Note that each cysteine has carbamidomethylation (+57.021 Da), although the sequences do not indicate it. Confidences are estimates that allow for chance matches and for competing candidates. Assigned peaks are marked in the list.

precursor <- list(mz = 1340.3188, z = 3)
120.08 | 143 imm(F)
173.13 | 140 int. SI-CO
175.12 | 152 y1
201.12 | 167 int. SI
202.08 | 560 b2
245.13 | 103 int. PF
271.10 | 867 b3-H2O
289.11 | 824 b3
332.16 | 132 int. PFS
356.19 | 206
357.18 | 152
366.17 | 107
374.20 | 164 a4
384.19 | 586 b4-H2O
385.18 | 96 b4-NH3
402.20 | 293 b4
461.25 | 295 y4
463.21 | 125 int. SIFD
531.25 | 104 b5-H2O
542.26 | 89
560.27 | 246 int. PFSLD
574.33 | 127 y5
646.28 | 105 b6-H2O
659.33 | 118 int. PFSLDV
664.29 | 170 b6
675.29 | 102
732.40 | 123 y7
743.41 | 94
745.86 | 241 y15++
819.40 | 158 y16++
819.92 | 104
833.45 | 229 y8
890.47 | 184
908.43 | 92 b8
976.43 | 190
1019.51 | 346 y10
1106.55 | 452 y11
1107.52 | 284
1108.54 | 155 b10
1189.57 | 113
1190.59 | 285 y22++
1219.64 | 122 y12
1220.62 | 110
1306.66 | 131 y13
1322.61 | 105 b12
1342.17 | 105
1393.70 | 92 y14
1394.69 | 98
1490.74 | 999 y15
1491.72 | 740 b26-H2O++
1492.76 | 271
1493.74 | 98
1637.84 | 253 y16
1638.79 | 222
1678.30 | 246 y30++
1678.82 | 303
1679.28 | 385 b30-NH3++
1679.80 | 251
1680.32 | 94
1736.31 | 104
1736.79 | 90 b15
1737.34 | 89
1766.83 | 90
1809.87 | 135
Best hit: SNSIFDPFSLDVW(ox)DPFKELQFPSSLSGETSAITNAR [moderate, 70%]
Neutral mass: 4017.935 Da

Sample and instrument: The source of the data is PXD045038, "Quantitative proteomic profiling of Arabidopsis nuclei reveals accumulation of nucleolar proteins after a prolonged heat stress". organism=Arabidopsis thaliana. Sample conditions: strain: Col-0; material: seedling nuclei; time: 15-day-old seedlings; medium: MS medium with 1% sucrose; extract: nuclear protein extract. Digest: trypsin. The mass spectrometer was Q Exactive Plus.